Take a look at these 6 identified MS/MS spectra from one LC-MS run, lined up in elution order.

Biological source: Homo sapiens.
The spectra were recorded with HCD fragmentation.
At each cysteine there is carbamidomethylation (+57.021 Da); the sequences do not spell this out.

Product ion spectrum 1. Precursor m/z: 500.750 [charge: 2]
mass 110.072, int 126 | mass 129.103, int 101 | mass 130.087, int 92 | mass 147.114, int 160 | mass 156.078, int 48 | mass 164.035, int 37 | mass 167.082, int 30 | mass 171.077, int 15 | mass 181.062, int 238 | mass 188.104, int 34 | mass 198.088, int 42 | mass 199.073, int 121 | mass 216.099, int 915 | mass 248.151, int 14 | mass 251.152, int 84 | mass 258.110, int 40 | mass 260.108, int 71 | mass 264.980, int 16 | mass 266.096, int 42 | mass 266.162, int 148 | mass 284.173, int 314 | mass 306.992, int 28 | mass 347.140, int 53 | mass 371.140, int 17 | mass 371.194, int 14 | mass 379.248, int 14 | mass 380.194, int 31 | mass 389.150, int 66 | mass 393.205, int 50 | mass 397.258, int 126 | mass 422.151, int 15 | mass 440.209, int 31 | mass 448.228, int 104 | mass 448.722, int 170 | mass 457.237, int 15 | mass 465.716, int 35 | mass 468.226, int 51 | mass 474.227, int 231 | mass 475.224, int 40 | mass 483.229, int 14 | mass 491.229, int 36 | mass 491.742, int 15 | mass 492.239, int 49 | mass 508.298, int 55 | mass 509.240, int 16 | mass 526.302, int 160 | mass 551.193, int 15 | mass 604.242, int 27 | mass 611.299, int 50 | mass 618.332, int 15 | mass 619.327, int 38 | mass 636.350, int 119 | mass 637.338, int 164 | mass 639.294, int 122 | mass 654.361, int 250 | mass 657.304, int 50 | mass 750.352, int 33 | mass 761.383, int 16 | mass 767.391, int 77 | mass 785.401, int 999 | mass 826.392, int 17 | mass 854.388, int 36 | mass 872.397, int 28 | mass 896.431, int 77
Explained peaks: 147.114: y1 +K; 284.173: y2 +H; 397.258: y3 +L; 526.302: y4 +E; 654.361: y5 +Q; 785.401: y6 +M; 393.205: y6 2+; 457.237: y7 2+ +Q; 216.099: b2 +SQ; 347.140: b3 +M; 604.242: b5 +QE; 854.388: b7 +LH; 129.103: y1-H2O; 130.087: y1-NH3; 266.162: y2-H2O; 379.248: y3-H2O; 636.350: y5-H2O; 637.338: y5-NH3; 767.391: y6-H2O; 896.431: y7-NH3; 448.228: y7-H2O 2+; 448.722: y7-NH3 2+; 198.088: b2-H2O; 199.073: b2-NH3; 188.104: a2; 826.392: a7; 491.742: p-H2O 2+; 492.239: p-NH3 2+; 251.152: int(LH); 258.110: int(QE); 260.108: int(QM); 371.140: int(MQE-H2O); 371.194: int(QEL); 380.194: int(ELH); 389.150: int(MQE); 110.072: imm(H)
Putative peptide: SQMQELHK [0.99]
Bonds covered: 7 of 7; Order taken from the database: none

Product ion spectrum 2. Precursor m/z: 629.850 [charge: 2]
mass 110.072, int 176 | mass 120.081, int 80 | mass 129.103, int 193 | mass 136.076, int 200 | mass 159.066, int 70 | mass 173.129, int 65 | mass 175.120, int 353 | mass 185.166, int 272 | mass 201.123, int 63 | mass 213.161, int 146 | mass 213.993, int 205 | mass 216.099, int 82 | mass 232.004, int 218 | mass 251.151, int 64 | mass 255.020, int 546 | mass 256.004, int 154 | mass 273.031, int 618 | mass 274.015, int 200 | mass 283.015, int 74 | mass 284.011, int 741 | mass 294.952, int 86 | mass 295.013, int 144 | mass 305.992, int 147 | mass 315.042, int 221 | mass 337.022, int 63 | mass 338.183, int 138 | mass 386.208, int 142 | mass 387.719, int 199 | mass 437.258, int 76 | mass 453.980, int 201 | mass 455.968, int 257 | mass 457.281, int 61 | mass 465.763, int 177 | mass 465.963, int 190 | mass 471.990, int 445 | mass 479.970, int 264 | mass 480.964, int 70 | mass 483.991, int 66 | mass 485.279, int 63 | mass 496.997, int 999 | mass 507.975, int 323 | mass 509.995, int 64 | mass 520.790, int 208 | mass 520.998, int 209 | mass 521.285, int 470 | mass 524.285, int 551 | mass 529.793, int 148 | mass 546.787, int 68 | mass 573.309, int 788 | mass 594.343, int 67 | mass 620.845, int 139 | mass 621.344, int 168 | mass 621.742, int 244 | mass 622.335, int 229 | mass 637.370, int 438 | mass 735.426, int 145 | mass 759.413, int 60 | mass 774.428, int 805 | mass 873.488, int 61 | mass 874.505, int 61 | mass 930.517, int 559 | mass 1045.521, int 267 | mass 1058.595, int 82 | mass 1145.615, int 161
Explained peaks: 175.120: y1 +R; 338.183: y2 +Y; 437.258: y3 +V; 524.285: y4 +S; 637.370: y5 +I; 774.428: y6 +H; 387.719: y6 2+; 873.488: y7 +V; 930.517: y8 +G; 465.763: y8 2+; 1058.595: y9 +Q; 529.793: y9 2+; 1145.615: y10 +S; 573.309: y10 2+; 201.123: b2 +IS; 386.208: b4 +QG; 485.279: b5 +V; 622.335: b6 +H; 735.426: b7 +I; 520.790: y9-H2O 2+; 521.285: y9-NH3 2+; 173.129: a2; 457.281: a5; 594.343: a6; 620.845: p-H2O 2+; 621.344: p-NH3 2+; 216.099: int(SQ); 251.151: int(HI); 110.072: imm(H); 136.076: imm(Y)
Putative peptide: ISQGVHISVYR [0.99]
Bonds covered: 10 of 10; Order taken from the database: none

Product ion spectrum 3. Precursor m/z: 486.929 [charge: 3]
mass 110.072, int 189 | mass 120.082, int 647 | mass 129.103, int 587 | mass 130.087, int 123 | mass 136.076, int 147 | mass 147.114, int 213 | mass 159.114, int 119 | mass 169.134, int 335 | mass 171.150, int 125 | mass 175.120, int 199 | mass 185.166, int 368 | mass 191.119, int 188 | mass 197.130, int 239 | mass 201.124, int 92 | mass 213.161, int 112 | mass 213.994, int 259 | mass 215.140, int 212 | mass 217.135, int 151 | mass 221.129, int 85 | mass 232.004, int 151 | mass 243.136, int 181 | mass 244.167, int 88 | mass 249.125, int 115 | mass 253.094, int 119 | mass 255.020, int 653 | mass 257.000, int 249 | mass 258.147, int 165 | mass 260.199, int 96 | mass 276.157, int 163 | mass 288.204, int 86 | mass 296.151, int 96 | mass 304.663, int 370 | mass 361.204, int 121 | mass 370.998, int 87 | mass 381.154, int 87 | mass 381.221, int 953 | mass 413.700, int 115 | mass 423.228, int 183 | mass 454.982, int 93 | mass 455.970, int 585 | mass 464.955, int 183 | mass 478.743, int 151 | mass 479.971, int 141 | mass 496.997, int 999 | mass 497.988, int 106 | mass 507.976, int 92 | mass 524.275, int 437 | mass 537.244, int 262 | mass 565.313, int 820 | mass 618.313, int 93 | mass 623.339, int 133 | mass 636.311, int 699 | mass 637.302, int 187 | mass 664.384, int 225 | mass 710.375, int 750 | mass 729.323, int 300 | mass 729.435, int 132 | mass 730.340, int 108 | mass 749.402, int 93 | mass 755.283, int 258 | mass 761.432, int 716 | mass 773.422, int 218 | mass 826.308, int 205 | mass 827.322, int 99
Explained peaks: 147.114: y1 +K; 276.157: y2 +E; 423.228: y3 +F; 524.275: y4 +T; 623.339: y5 +V; 710.375: y6 +S; 537.244: b5; 636.311: b6 +V; 749.402: b7 +I; 130.087: y1-NH3; 258.147: y2-H2O; 129.103: a2; 381.154: int(DHQ); 110.072: imm(H); 120.082: imm(F)
Putative peptide: GVDHQVISVTFEK [0.99]
Bonds covered: 8 of 12; Order taken from the database: G1-Q5

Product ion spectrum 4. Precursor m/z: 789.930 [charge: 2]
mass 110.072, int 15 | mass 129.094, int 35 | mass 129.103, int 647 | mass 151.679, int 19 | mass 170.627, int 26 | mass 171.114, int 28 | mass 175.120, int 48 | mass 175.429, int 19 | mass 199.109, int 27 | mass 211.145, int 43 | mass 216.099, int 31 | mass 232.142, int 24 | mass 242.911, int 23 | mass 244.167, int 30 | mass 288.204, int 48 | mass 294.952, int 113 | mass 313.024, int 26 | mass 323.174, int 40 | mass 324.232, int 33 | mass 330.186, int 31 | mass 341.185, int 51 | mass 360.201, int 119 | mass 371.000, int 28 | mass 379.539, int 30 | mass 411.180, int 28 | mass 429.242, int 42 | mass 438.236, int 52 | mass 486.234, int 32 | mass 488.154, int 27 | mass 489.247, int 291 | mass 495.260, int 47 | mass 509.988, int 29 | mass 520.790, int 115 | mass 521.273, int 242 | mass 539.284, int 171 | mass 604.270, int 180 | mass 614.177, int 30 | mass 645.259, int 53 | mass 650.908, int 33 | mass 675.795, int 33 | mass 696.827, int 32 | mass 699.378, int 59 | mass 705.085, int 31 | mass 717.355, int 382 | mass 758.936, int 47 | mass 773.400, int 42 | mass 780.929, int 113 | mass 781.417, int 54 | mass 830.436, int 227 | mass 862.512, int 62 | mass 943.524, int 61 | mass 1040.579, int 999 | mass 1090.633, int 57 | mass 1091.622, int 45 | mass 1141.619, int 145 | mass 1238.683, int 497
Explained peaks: 175.120: y1 +R; 232.142: y2 +G; 360.201: y3 +Q; 489.247: y4 +E; 604.270: y5 +D; 717.355: y6 +L; 830.436: y7 +I; 943.524: y8 +L; 1040.579: y9 +P; 520.790: y9 2+; 1141.619: y10 +T; 1238.683: y11 +P; 341.185: b3 +(pyro)-QTK; 438.236: b4 +P; 539.284: b5 +T; 862.512: b8 +PLI; 1090.633: b10 +LD; 323.174: b3-H2O; 521.273: b5-H2O; 780.929: p-H2O 2+; 781.417: p-NH3 2+; 171.114: int(PT-CO); 199.109: int(PT); 211.145: int(PL); 324.232: int(PLI)
Putative peptide: (pyro)-QTKPTPLILDEQGR [0.99]
Bonds covered: 11 of 13; Order taken from the database: Q1-K3

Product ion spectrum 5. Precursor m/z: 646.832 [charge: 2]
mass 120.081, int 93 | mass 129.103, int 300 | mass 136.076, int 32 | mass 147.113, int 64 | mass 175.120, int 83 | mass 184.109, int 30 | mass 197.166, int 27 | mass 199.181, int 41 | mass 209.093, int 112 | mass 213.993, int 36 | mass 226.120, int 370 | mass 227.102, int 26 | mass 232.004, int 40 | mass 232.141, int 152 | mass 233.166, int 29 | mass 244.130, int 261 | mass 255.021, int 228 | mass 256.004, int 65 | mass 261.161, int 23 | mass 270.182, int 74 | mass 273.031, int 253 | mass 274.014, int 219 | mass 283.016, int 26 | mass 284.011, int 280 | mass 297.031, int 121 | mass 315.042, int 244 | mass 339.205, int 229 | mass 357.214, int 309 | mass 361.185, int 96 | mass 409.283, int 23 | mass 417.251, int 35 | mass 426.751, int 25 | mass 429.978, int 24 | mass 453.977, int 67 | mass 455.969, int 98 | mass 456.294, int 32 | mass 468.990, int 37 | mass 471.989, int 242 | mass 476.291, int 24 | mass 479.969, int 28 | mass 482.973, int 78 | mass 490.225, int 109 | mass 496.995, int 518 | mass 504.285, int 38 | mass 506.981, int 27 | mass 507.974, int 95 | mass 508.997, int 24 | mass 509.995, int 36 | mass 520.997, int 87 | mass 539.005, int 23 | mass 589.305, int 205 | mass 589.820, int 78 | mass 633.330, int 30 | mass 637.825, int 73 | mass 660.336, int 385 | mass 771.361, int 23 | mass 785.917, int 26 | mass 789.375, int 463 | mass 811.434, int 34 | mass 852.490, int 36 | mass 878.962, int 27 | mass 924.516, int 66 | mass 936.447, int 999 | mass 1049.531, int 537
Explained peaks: 175.120: y1 +R; 232.141: y2 +G; 361.185: y3 +E; 490.225: y4 +E; 589.305: y5 +V; 660.336: y6 +A; 789.375: y7 +E; 936.447: y8 +F; 1049.531: y9 +L; 244.130: b2 +DK; 357.214: b3 +L; 504.285: b4 +F; 633.330: b5 +E; 771.361: y7-H2O; 226.120: b2-H2O; 227.102: b2-NH3; 339.205: b3-H2O; 476.291: a4; 637.825: p-H2O 2+; 233.166: int(LF-CO); 261.161: int(LF); 120.081: imm(F)
Putative peptide: DKLFEAVEEGR [0.99]
Bonds covered: 9 of 10; Order taken from the database: D1-K2

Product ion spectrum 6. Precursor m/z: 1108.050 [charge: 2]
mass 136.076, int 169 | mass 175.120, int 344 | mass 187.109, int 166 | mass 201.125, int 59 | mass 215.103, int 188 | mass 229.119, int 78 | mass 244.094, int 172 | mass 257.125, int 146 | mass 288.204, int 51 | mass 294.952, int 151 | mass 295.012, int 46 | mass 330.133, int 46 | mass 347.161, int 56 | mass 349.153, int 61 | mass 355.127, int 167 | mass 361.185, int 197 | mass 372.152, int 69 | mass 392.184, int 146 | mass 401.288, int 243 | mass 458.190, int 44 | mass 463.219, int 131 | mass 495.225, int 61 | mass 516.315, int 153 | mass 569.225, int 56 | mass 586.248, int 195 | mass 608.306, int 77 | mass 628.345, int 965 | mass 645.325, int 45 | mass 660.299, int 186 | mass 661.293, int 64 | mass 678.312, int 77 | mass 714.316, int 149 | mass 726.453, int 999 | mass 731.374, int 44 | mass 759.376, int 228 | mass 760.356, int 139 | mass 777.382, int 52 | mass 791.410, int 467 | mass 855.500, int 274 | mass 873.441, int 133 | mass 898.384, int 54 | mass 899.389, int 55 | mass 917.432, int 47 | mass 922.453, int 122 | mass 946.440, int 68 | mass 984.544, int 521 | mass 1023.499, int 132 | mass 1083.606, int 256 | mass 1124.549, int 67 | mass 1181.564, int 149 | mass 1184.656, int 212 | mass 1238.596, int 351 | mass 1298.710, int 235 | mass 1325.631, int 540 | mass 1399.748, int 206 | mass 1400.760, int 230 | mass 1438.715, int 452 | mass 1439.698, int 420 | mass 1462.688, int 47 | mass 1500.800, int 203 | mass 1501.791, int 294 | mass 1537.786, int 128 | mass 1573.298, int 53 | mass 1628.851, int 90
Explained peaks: 175.120: y1 +R; 288.204: y2 +I; 401.288: y3 +L; 516.315: y4 +D; 726.453: y6 +PL; 855.500: y7 +E; 984.544: y8 +E; 1083.606: y9 +V; 1184.656: y10 +T; 1298.710: y11 +N; 1399.748: y12 +T; 1500.800: y13 +T; 1628.851: y14 +Q; 215.103: b2 +DV; 330.133: b3 +D; 458.190: b4 +Q; 586.248: b5 +Q; 714.316: b6 +Q; 569.225: b5-NH3; 898.384: b8-H2O; 899.389: b8-NH3; 187.109: a2; 372.152: int(DQQ); 1400.760: y12 isotope; 1501.791: y13 isotope
Putative peptide: DVDQQQTTNTVEEPLDLIR isolated at M+1 [0.90]
Bonds covered: 16 of 18; Order taken from the database: D1-V2, P14-L15
Probable second peptide in the scan: DLYANTVLSGGTTMYPGIADR [z=2] - 229.119: b2; 361.185: y3; 392.184: b3; 463.219: b4; 628.345: y6; 678.312: b6; 777.382: b7; 791.410: y7; 922.453: y8; 1023.499: y9; 1124.549: y10; 1181.564: y11; 1238.596: y12